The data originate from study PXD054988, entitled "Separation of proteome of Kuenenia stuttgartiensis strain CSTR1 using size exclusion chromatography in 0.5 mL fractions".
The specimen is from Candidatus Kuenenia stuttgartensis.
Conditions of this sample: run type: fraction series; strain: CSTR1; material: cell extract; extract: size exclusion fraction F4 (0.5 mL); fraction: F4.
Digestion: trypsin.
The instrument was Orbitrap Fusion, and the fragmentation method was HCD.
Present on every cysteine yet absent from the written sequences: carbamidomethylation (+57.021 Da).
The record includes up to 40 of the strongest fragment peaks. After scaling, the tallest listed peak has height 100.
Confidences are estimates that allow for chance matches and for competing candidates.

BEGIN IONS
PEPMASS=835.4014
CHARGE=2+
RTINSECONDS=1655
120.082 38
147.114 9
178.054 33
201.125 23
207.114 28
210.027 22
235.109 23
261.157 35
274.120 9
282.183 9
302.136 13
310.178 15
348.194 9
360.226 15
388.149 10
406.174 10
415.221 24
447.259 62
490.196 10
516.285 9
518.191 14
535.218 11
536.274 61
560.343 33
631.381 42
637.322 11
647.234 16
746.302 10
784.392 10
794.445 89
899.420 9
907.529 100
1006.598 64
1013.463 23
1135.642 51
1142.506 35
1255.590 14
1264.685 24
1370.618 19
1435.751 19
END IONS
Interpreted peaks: y1 at 147.11, y2 at 310.18, y4 at 536.27, y5 at 637.32, y6 at 784.39, y7 at 899.42, y8 at 1013.46, y9 at 1142.51, y10 at 1255.59, y11 at 1370.62, b2 at 201.13, b4 at 415.22, b3-H2O at 282.18, SVD internal at 302.14, imm(F) at 120.08
Putative peptide: LSVDIENDFTPEYK - confident, 99%
Mods: none
Elemental formula: C75H112N16O27
Theoretical neutral mass: 1668.7883 Da
Intensity explained: 30%
Bond coverage: 11 of 13
Protein: DNA topoisomerase 1 (topA, Q1PYZ6)
Position in protein: 45-58
Organism: Kuenenia stuttgartiensis
Precursor neutral mass: 1668.788 Da
Order not fixed by the main ion series: L1-S2, P11-E12
Apparently also in the isolation window: FSGNEEVIYALSVNK, 2+, precursor 835.42. Ions: b2 at 235.11, y2 at 261.16, y3 at 360.23, b4 at 406.17, y4 at 447.26, b5 at 535.22, y5 at 560.34, y6 at 631.38, y7 at 794.45, y8 at 907.53, y9 at 1006.60, y10 at 1135.64, y11 at 1264.69, y13 at 1435.75